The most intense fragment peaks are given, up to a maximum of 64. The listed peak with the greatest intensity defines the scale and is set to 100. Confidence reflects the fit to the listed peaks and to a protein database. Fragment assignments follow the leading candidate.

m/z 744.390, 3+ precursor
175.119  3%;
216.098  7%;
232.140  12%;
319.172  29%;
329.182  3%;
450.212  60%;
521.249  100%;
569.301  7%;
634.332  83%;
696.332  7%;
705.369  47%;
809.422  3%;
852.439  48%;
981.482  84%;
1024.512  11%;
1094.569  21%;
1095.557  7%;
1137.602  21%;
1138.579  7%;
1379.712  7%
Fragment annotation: 175.119 = y1, 216.098 = internal-SQ, 232.140 = y2, 319.172 = y3, 329.182 = internal-LTN, 450.212 = y4, 521.249 = y5, 634.332 = y6, 696.332 = b6, 705.369 = y7, 809.422 = b7, 852.439 = y8, 981.482 = y9, 1024.512 = b9, 1094.569 = y10, 1137.602 = b10, 1379.712 = b12
Peptide call: YSQGFLLTNLIEFALAMSGR, 0.99
Monoisotopic mass: 2230.1456 Da
Intensity explained: 96%
Taxon: Pseudomonas putida
Observed mass: 2230.148 Da

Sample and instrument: Organism of origin: Pseudomonas putida KT2440. Recorded for this sample: strain: PaW85 (KT2440 isogenic); material: whole cells; genotype: rluA deletion; medium: M9 glucose + casamino acids; time: mid-log phase. The digesting enzyme was trypsin. MS used: LTQ Orbitrap XL.